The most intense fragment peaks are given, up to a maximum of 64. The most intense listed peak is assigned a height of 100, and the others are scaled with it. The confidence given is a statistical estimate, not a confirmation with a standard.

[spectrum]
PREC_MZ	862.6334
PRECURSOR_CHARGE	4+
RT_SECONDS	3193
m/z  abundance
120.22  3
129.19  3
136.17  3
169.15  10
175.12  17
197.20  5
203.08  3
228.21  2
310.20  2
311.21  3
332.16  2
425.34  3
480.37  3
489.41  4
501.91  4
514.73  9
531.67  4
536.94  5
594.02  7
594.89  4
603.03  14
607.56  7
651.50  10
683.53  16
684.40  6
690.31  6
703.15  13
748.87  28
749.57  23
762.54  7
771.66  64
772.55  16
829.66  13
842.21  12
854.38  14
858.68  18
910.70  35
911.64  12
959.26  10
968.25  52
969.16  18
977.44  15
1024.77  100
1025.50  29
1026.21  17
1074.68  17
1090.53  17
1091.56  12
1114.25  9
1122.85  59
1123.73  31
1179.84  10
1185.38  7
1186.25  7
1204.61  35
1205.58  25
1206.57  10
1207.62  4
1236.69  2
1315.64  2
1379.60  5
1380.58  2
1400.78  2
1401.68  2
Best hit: DSFDDRGPSLNPVLDYDHGSRSQESGYYDR
Estimated probability: 90%
Alternatives: none
Mods: none
Theoretical neutral mass: 3446.5036 Da
Error: +0.3 ppm
Matched intensity: 60%
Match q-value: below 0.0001
Taxon: Homo sapiens
Measured neutral mass: 3446.504 Da
Order not fixed by the main ion series: D1-S2, F3-S9, Y16-D17, G19-D29
Fragment assignments:
- immonium F, 120.22
- immonium Y, 136.17
- y1, 175.12
- b2, 203.08
- b3-H2O, 332.16
- b9(2+), 489.41
- b11(2+), 603.03
- y15(3+), 607.56
- b12(2+), 651.50
- y17(3+), 683.53
- y12(2+), 703.15
- y19(3+), 748.87
- y13(2+), 771.66
- y15(2+), 910.70
- y16(2+), 968.25
- b9, 977.44
- y17(2+), 1024.77
- b10, 1090.53
- b10 isotope, 1091.56
- y19(2+), 1122.85
- y20(2+), 1179.84
- b11, 1204.61
- b11 isotope, 1205.58
- b13, 1400.78
- b13 isotope, 1401.68

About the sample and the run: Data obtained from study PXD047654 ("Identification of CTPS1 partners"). Source species: Homo sapiens. Experimental condition: strain: HEK293T; material: cells; extract: GFP-Trap immunoprecipitate, on-bead tryptic digest. Proteins were cut into peptides with trypsin. Instrument: Orbitrap Fusion; fragmentation: HCD. Expect fragment mass errors of up to 0.5 m/z.